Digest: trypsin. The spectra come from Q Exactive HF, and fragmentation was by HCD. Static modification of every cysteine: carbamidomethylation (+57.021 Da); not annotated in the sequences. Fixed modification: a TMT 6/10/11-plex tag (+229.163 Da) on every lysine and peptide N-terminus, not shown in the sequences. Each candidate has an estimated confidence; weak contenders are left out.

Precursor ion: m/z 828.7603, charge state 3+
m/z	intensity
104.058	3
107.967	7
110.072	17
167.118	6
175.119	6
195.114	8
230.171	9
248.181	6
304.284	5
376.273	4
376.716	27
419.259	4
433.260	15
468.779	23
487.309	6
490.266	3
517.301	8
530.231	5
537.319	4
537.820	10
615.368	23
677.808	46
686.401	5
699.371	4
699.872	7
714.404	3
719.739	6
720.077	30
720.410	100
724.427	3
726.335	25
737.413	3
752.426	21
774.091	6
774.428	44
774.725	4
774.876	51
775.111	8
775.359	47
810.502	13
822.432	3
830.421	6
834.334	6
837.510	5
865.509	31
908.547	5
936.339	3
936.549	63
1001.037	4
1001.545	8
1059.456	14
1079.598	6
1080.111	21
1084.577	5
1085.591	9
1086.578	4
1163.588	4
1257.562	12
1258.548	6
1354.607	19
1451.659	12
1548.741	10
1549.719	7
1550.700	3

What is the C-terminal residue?
Arginine, written R.

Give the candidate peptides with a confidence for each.
SGLQHLAPPPPTPGAPCGESER
ID confidence: confident

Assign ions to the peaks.
y1 175.12, y7 834.33, y10 1059.46, y10++ 530.23, y12 1257.56, y13 1354.61, y13++ 677.81, y14 1451.66, y14++ 726.34, b3 487.31, b4 615.37, b5 752.43, b5++ 376.72, b6 865.51, b6++ 433.26, b7 936.55, b7++ 468.78, b8++ 517.30, a5 724.43, int(PP-CO) 167.12, int(PP) 195.11, int(PPPPT) 490.27, immonium H 110.07, intact tag 230.17

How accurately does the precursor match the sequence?
A theoretical m/z of 828.7549 puts the error at +6.5 ppm.